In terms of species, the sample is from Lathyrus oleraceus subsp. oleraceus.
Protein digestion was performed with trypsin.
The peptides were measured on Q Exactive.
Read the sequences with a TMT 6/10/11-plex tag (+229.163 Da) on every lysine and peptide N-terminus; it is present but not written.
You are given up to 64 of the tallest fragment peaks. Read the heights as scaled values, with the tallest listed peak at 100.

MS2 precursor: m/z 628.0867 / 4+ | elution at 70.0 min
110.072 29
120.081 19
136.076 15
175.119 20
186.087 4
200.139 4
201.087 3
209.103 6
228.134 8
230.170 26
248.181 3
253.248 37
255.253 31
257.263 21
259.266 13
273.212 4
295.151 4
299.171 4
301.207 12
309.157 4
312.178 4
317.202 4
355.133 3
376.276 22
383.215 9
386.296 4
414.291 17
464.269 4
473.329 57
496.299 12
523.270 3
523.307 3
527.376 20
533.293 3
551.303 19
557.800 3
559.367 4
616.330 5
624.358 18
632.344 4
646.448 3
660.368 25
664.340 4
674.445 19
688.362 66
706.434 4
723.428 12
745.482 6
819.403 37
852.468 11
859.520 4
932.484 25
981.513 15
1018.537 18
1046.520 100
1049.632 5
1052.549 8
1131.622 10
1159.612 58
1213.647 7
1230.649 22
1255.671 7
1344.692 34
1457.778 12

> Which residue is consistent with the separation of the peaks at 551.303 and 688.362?
Subtraction gives 137.059, which matches the residue mass of histidine (H) (137.059).

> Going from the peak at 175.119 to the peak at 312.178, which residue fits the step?
The gap is 137.059, which matches histidine (H), residue mass 137.059.

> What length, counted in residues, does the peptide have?
The peptide is 20 residues long.

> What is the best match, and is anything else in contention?
SFSHMLNLANLAEEVQIAHR
Certainty: almost certain, 99%

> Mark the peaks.
175.119 [y1], 312.178 [y2], 383.215 [y3], 496.299 [y4], 624.358 [y5], 723.428 [y6], 852.468 [y7], 981.513 [y8], 1052.549 [y9], 317.202 [b1], 464.269 [b2], 551.303 [b3], 688.362 [b4], 819.403 [b5], 932.484 [b6], 1046.520 [b7], 1159.612 [b8], 1230.649 [b9], 1344.692 [b10], 1457.778 [b11], 295.151 [y2-17], 533.293 [b3-18], 664.340 [b10-17(2+)], 523.307 [a3], 660.368 [a4], 1018.537 [a7], 1131.622 [a8], 186.087 [int. AN], 200.139 [int. LN-28], 201.087 [int. AE], 209.103 [int. AH], 228.134 [int. LN], 299.171 [int. NLA], 110.072 [Imm-H], 120.081 [Imm-F], 230.170 [tag ion]

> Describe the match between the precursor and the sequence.
The m/z calculates to 628.0850, so the error is +2.7 ppm.

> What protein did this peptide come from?
Phosphoenolpyruvate carboxylase (P51062, Pisum sativum), residues 96 to 115; number of other genes with the same peptide: 2.

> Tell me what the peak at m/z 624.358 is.
At m/z 624.358: y5, corresponding to the last 5 residues (QIAHR), charge 1+.

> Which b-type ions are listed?
b1, b2, b3, b4, b5, b6, b7, b8, b9, b10 and b11.